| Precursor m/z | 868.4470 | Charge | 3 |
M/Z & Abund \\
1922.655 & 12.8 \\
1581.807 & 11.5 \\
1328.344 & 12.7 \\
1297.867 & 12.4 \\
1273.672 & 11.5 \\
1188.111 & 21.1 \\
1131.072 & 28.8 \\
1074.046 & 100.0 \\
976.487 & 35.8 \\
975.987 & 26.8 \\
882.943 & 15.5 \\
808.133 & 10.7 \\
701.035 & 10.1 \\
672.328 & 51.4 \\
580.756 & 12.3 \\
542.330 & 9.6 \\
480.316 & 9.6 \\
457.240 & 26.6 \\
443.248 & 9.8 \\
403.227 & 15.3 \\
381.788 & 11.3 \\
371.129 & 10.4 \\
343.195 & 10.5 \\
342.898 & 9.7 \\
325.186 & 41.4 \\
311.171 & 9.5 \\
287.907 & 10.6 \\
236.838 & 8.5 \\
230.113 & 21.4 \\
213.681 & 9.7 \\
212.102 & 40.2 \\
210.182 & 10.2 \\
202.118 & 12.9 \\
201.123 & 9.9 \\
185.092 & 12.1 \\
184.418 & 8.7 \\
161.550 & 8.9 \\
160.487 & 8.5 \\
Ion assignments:
1074.046  y18++
672.328  y6+
325.186  b3-H2O+
212.102  b2-H2O+
976.487  y16++ 13C
1131.072  y19++
975.987  y16++
457.240  b4+
230.113  b2+
882.943  y15++
403.227  y3+
202.118  y3++
1273.672  y11+
343.195  b3+
311.171  internal NPV
Top candidate: [Carbamidomethyl]-ATLNPVWNETFVFNLKPGDVER, probability 40%
Neutral mass: 2602.319 Da

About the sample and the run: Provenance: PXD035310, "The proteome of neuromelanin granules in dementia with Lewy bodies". The material is from Homo sapiens. Exploratory study of the proteome of neuromelanin granules and the surrounding substantia nigra tissue, isolated by laser microdissection from post-mortem brains of dementia with Lewy bodies cases and healthy controls. Global label-free data-dependent proteomics was validated by targeted parallel reaction monitoring. Protease used: trypsin. Fragmentation: HCD; instrument: Orbitrap Fusion Lumos.